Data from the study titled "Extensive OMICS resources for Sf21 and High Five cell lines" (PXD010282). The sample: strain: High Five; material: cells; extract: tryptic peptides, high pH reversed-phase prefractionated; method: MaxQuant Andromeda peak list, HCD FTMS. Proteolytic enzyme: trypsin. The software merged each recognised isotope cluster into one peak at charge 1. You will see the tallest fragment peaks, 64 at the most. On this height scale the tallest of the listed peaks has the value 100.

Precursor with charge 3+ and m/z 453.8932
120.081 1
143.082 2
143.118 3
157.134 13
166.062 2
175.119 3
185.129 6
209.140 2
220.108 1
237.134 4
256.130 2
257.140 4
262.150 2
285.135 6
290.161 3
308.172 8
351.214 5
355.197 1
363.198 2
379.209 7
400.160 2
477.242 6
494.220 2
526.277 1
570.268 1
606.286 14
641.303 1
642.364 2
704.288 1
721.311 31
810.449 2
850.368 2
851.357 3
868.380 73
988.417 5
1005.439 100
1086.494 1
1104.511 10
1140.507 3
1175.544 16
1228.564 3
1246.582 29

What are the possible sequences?
LAAVHFDENTSR [0.99]

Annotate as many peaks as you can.
  120.08 F immonium
  143.08 int. AA
  157.13 a2+
  175.12 y1+
  185.13 b2+
  209.14 int. VH-CO
  237.13 int. VH
  257.14 int. HF-CO
  262.15 y2+
  285.14 int. HF
  308.17 int. AVH
  363.20 y3+
  379.21 int. AAVH
  400.16 int. HFD
  477.24 y4+
  494.22 y8-H2O++
  606.29 y5+
  704.29 y6-NH3+
  721.31 y6+
  850.37 y7-H2O+
  851.36 y7-NH3+
  868.38 y7+
  988.42 y8-NH3+
  1005.44 y8+
  1086.49 y9-H2O+
  1104.51 y9+
  1175.54 y10+
  1228.56 y11-H2O+
  1246.58 y11+